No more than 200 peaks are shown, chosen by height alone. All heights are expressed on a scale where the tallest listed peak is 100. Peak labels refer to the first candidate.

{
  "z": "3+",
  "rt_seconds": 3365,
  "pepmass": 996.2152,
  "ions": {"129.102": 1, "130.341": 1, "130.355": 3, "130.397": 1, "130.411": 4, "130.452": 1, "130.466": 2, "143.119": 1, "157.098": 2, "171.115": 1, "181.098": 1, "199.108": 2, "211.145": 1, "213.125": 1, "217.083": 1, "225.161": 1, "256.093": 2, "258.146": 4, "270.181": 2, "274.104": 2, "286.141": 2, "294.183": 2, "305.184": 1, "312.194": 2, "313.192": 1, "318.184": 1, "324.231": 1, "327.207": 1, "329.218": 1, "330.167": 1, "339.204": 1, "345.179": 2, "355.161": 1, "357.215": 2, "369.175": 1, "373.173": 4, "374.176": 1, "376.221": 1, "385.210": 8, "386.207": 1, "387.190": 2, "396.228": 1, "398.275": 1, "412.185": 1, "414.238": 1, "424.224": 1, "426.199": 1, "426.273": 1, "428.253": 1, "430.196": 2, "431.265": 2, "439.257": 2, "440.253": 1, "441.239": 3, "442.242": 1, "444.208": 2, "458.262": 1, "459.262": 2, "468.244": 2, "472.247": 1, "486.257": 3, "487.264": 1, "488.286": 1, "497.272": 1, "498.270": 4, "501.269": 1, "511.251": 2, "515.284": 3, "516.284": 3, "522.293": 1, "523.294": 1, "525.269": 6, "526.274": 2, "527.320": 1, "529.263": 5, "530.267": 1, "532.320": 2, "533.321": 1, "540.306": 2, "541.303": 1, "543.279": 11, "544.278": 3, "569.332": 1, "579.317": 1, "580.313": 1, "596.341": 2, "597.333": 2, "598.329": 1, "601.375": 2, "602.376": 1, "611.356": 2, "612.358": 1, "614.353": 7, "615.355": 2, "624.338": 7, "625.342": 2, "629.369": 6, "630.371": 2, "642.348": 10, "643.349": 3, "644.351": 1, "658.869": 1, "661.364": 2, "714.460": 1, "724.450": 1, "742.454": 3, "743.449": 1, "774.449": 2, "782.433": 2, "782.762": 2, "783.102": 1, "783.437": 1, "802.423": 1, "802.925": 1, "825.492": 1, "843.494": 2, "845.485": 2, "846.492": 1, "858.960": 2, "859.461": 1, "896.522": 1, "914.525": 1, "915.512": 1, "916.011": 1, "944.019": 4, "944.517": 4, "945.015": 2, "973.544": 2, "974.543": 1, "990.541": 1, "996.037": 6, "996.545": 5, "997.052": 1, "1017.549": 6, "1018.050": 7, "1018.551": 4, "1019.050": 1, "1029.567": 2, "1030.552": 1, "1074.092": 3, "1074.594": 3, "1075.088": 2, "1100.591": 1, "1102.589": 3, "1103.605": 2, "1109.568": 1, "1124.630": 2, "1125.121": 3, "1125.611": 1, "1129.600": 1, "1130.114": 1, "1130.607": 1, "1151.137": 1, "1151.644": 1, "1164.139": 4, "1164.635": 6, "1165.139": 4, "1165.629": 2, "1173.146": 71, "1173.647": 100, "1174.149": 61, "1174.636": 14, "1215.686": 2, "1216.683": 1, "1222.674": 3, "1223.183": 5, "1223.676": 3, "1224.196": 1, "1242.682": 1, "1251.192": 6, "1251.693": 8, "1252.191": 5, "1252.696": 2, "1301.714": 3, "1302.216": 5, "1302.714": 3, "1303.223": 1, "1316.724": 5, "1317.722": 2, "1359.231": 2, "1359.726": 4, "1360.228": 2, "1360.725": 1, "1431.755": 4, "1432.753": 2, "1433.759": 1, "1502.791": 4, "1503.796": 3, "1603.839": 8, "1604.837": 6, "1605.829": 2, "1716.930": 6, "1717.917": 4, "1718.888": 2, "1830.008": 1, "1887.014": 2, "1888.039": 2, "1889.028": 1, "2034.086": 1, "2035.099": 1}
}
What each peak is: y3 +GTK at 305.18, y4 +A at 376.22, y5 +R at 532.32, y6 +E at 661.36, y7 +I at 774.45, y8 +A at 845.49, y9 +Q at 973.54, y10 +E at 1102.59, y11 +L at 1215.69, y12 +T at 1316.72, y12(2+) at 658.87, y13 +D at 1431.76, y14 +A at 1502.79, y15 +T at 1603.84, y15(2+) at 802.42, y16 +I at 1716.93, y16(2+) at 858.96, y17 +I at 1830.01, y17(2+) at 915.51, y18 +G at 1887.01, y18(2+) at 944.02, y19 +F at 2034.09, y19(2+) at 1017.55, y20(2+) +I at 1074.09, y21(2+) +T at 1124.63, y22(2+) +P at 1173.15, y23(2+) +V at 1222.67, y24(2+) +G at 1251.19, y25(2+) +T at 1301.71, y26(2+) +D at 1359.23, b2 +VG at 157.10, b3 +L at 270.18, b4 +D at 385.21, b5 +T at 486.26, b6 +G at 543.28, b7 +V at 642.35, b11 at 1100.59, y5-NH3(2+) at 258.15, y8-H2O(2+) at 414.24, y22-H2O(2+) at 1164.14, y24-NH3(2+) at 1242.68, b5-H2O at 468.24, b6-H2O at 525.27, b7-H2O at 624.34, a2 at 129.10, a4 at 357.22, a5 at 458.26, a6 at 515.28, a7 at 614.35, precursor-NH3(3+) at 990.54, int. GL-CO at 143.12, int. GL at 171.12, int. PT-H2O at 181.10, int. PT at 199.11, int. DT at 217.08, int. DTG-H2O at 256.09, int. DTG at 274.10, int. GLD at 286.14, int. PTI-H2O at 294.18, int. PTI at 312.19, int. IFG at 318.18, int. LDT at 330.17, int. DTGV at 373.17, int. GLDT at 387.19, int. IFGI at 431.27, int. PTIF at 459.26, int. PTIFG at 516.28, int. PTIFGI at 629.37, int. DTGV 13C at 374.18, b5 13C at 487.26, b6-H2O 13C at 526.27, y5 13C at 533.32, b6 13C at 544.28, a7 13C at 615.36, b7-H2O 13C at 625.34, int. PTIFGI 13C at 630.37, b7 13C at 643.35, b7 13C2 at 644.35, y15(2+) 13C at 802.93, y8 13C at 846.49, y16(2+) 13C at 859.46, y17(2+) 13C at 916.01, y18(2+) 13C at 944.52, y18(2+) 13C2 at 945.02, y9 13C at 974.54, y19(2+) 13C at 1018.05, y19(2+) 13C2 at 1018.55, y19(2+) 13C3 at 1019.05, y20(2+) 13C at 1074.59, y20(2+) 13C2 at 1075.09, y22-H2O(2+) 13C at 1164.64, y22-H2O(2+) 13C2 at 1165.14, y22(2+) 13C at 1173.65, y22(2+) 13C2 at 1174.15, y11 13C at 1216.68, y23(2+) 13C at 1223.18, y23(2+) 13C2 at 1223.68, y24(2+) 13C at 1251.69, y24(2+) 13C2 at 1252.19, y24(2+) 13C3 at 1252.70, y25(2+) 13C at 1302.22, y25(2+) 13C2 at 1302.71, y25(2+) 13C3 at 1303.22, y12 13C at 1317.72, y26(2+) 13C at 1359.73, y26(2+) 13C2 at 1360.23, y26(2+) 13C3 at 1360.73, y13 13C at 1432.75, y13 13C2 at 1433.76, y14 13C at 1503.80, y15 13C at 1604.84, y15 13C2 at 1605.83, y19 13C at 2035.10
Call: VGLDTGVPTIFGIITADTLEQAIERAGTK 99%
Mods: none
Bonds covered: 25 of 28
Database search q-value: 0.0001
Stretches of unproven order: V1-G2, G27-K29

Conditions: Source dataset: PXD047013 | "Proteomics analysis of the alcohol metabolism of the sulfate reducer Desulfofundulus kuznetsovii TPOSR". Organism of origin: Desulfofundulus sp. TPOSR. Digestion protease: trypsin. Precursors were fragmented using HCD; instrument: Orbitrap Exploris 480.